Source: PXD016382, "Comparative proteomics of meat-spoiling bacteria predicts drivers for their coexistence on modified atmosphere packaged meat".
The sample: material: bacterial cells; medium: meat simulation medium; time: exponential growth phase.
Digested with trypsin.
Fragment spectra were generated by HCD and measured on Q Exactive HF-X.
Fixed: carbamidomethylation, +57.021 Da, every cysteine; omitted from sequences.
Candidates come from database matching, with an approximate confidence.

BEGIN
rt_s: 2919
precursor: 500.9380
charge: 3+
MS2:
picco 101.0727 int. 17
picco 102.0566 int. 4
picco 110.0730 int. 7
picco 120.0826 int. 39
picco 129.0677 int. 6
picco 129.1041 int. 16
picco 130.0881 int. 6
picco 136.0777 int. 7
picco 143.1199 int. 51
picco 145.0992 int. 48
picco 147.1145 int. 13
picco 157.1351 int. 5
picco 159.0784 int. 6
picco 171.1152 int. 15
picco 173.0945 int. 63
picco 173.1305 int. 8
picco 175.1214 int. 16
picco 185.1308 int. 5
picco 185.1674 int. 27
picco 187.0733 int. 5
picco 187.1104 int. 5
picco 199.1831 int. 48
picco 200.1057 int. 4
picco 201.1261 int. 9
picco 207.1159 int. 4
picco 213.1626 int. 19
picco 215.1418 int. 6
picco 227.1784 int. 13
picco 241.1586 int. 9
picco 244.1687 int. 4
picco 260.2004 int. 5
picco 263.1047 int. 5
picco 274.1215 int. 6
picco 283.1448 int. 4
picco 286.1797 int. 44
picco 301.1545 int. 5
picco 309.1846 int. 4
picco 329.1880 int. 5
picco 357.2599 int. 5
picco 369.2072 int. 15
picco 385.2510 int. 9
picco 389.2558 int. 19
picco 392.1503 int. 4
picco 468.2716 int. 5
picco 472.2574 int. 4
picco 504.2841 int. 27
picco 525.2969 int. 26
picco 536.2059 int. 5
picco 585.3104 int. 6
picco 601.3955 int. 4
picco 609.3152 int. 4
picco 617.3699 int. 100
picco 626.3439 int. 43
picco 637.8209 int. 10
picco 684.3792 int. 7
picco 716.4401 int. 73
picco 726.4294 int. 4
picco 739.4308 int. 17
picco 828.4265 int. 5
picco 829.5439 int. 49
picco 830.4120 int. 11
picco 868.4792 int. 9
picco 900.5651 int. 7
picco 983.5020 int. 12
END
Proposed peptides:
1. IIGSFDEITGVGHR [confident]
Modifications: none | Formula: C66H105N19O21 | Error: +12.6 ppm | Intensity explained: 26% | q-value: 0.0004 | Source protein: Acetate kinase (ackA, A0AAW9K028) | Residues: 77-90 | Species: Carnobacterium maltaromaticum | Order not shown by the fragments: G3-F5, G12-H13
Ions assigned: 175.1214 (y1); 369.2072 (y3); 468.2716 (y4); 525.2969 (y5); 626.3439 (y6); 739.4308 (y7); 868.4792 (y8); 983.5020 (y9); 637.8209 (y12^2); 227.1784 (b2); 609.3152 (y6-NH3); 199.1831 (a2); 392.1503 (FDE internal); 102.0566 (Imm-E); 110.0730 (Imm-H); 120.0826 (Imm-F)
Further peaks fit a co-eluting peptide: TALVIDTLR (2+, m/z 501.31): 173.0945 (b2); 286.1797 (b3); 385.2510 (b4); 389.2558 (y3); 504.2841 (y4); 617.3699 (y5); 716.4401 (y6); 900.5651 (y8)